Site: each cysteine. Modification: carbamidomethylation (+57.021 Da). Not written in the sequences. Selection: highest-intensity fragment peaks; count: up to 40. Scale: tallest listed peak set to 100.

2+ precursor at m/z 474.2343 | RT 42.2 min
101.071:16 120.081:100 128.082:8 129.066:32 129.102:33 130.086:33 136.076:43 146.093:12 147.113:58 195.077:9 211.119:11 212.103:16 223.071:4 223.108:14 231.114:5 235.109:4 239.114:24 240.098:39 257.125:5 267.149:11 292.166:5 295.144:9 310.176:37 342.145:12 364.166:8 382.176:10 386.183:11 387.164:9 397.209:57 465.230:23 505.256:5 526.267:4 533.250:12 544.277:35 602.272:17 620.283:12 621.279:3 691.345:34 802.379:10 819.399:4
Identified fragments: 147.11 (y1 +K) | 310.18 (y2 +Y) | 397.21 (y3 +S) | 544.28 (y4 +F) | 691.35 (y5 +F) | 819.40 (y6 +Q) | 257.13 (b2 +QQ) | 129.10 (y1-H2O) | 130.09 (y1-NH3) | 292.17 (y2-H2O) | 526.27 (y4-H2O) | 802.38 (y6-NH3) | 239.11 (b2-H2O) | 240.10 (b2-NH3) | 386.18 (b3-H2O) | 387.16 (b3-NH3) | 533.25 (b4-H2O) | 620.28 (b5-H2O) | 101.07 (a1) | 465.23 (precursor-H2O^2+) | 235.11 (internal FS) | 267.15 (internal FF-CO) | 295.14 (internal FF) | 364.17 (internal FFS-H2O) | 382.18 (internal FFS) | 120.08 (immonium F) | 136.08 (immonium Y)
Leading candidate: QQFFSYK
Conf.: 99%
Modifications: none | Molecular formula: C46H62N10O12 | Error: -0.9 ppm | Bonds covered: 6 of 6 | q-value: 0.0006 | Source protein: Merozoite surface protein MSA180 (PF3D7_1014100, Q8IJQ4) | Location: 1408-1414 | Measured neutral mass: 946.454 Da | Termini: one end was not made by the enzyme

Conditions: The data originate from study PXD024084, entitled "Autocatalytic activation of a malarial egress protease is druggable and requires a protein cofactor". Taxon: Plasmodium falciparum 3D7. Recorded for this sample: material: schizonts (in human erythrocytes); extract: anti-HA immunoprecipitate, SDS-PAGE gel band; fraction: gel band I. Proteins were digested with trypsin. Instrument: Orbitrap Fusion Lumos; fragmentation: HCD.